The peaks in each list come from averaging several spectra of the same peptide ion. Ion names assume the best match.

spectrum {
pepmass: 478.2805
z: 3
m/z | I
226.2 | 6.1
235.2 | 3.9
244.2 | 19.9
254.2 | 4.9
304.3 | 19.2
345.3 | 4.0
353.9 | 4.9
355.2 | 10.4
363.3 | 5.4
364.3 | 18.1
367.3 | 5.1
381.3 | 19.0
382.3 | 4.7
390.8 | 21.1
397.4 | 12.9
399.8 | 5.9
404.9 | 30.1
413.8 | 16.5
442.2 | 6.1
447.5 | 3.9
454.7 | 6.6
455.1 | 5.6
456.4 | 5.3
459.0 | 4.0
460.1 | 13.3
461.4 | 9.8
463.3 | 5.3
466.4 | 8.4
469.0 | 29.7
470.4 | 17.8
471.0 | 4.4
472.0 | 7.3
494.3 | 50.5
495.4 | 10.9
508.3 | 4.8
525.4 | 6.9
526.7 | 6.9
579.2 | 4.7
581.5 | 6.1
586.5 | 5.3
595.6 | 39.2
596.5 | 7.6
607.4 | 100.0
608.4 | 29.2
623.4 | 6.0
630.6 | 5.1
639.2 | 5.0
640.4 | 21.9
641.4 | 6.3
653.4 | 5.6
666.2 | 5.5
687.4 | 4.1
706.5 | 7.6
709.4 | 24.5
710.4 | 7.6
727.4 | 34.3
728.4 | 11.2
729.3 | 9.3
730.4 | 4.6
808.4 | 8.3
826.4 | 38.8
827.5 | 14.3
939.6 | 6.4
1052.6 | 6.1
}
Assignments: y2 +PK at 244.2, y3 +H at 381.3, y4 +L at 494.3, y5 +I at 607.4, y5^2 at 304.3, y6 +V at 706.5, y6^2 at 353.9, y7^2 +S at 397.4, y8^2 +D at 454.7, b2 +RP at 254.2, b3 +I at 367.3, b5 +SA at 525.4, b6 +D at 640.4, b7 +S at 727.4, b8 +V at 826.4, b8^2 at 413.8, b9 +I at 939.6, b9^2 at 470.4, b10 +L at 1052.6, b11^2 +H at 595.6, y3-H2O at 363.3, b5-NH3 at 508.3, b7-H2O at 709.4, b7-H2O^2 at 355.2, b8-H2O at 808.4, b8-H2O^2 at 404.9, b9-H2O^2 at 461.4, b7^2 or y3-NH3 at 364.3, y3 13C at 382.3, y4 13C at 495.4, y5 13C at 608.4, b6 13C at 641.4, b7 13C at 728.4, b8 13C at 827.5
Interpretation: RPISADSVILHPK (almost certain, 99%)
Calculated mass: 1431.8198 Da
Intensity explained: 74%
Backbone bonds with an ion: 9 of 12
Source protein: Probable clathrin heavy chain (chc1, Q10161)
Stretches of unproven order: R1-P2, S4-A5, P12-K13

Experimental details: Biological source: Schizosaccharomyces pombe. Peptide fragmentation: CID. The fragment scans are low resolution (about ±0.5 m/z).